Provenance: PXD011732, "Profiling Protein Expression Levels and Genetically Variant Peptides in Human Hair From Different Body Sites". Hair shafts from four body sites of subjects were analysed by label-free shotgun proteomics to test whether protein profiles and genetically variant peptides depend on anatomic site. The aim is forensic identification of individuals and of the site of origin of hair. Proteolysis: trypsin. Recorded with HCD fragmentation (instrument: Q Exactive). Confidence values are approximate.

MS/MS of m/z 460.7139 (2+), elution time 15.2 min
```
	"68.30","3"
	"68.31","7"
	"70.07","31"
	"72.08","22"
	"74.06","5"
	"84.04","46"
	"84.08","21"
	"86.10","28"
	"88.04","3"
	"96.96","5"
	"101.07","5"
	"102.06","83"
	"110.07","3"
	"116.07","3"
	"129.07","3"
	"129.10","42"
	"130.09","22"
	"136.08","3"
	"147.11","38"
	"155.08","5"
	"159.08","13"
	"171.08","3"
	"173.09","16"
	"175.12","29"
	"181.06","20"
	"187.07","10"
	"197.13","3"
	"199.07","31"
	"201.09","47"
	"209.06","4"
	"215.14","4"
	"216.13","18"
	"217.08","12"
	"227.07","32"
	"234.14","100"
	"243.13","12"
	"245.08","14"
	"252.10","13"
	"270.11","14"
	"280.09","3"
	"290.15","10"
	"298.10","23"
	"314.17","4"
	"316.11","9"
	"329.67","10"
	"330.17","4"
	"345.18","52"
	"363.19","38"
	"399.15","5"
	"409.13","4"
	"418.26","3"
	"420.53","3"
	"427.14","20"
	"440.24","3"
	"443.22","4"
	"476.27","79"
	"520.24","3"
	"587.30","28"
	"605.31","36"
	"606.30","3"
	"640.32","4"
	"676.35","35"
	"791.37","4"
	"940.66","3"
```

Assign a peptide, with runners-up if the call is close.
EN(deam)AELESK
Certainty: 0.99

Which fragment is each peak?
m/z 84.04: imm(E-18)
m/z 84.08: imm(K-17)
m/z 86.10: imm(L/I)
m/z 102.06: a(1)
m/z 129.10: y(1)-18
m/z 130.09: y(1)-17
m/z 147.11: y(1)
m/z 159.08: int N(deam)A-28
m/z 173.09: int AE-28
m/z 187.07: int N(deam)A
m/z 201.09: int AE
m/z 215.14: int EL-28
m/z 216.13: y(2)-18
m/z 217.08: a(2)
m/z 227.07: b(2)-18
m/z 234.14: y(2)
m/z 243.13: int EL
m/z 245.08: b(2)
m/z 298.10: b(3)-18
m/z 314.17: int AEL
m/z 316.11: b(3)
m/z 329.67: y(6)-18(2+)
m/z 330.17: y(6)-17(2+)
m/z 345.18: y(3)-18
m/z 363.19: y(3)
m/z 427.14: b(4)-18
m/z 476.27: y(4)
m/z 587.30: y(5)-18
m/z 605.31: y(5)
m/z 676.35: y(6)
m/z 791.37: y(7)

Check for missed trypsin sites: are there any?
None present.